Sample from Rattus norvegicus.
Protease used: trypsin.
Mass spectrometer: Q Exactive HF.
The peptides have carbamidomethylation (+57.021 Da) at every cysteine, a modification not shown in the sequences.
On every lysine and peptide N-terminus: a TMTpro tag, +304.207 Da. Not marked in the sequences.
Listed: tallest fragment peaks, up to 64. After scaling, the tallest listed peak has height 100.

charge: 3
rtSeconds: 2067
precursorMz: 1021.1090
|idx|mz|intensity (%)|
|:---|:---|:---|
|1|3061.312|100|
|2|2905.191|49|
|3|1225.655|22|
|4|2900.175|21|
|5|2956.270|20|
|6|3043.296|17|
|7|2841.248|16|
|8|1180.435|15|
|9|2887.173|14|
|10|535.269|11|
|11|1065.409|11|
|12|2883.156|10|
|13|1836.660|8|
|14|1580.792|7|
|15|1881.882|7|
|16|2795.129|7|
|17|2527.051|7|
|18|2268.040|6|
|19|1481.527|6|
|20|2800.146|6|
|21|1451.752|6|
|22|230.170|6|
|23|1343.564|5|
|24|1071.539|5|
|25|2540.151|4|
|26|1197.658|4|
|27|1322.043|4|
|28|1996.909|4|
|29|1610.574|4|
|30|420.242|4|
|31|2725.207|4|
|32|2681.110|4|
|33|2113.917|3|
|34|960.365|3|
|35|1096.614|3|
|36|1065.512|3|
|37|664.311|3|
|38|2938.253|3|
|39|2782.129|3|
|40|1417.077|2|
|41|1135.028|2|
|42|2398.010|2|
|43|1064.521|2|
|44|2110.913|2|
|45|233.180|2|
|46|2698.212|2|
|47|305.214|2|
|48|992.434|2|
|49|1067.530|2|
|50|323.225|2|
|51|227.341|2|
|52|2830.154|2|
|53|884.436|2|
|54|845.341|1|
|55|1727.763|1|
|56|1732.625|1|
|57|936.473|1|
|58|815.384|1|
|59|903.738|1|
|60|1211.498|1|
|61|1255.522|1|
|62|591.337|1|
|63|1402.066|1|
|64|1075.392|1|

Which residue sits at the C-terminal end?
Serine (S)

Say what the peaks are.
whole tag = 305.214, b1 = 420.242, b2 = 535.269, b3 = 664.311, y10 = 1065.409, b4 = 1096.614, y11 = 1180.435, a5 = 1197.658, b5 = 1225.655, y20-NH3++ = 1255.522, b7 = 1451.752, y14 = 1481.527, b8 = 1580.792, y15 = 1610.574, y17 = 1836.660, b11 = 1881.882, b12 = 1996.909, b14 = 2268.040, y19 = 2398.010, y20 = 2527.051, b17 = 2540.151, b20 = 2841.248, b21-H2O = 2938.253, b21 = 2956.270, parent = 3061.312

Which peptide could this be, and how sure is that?
* DDEKEPEEGEDDRDSANGEDDS 99%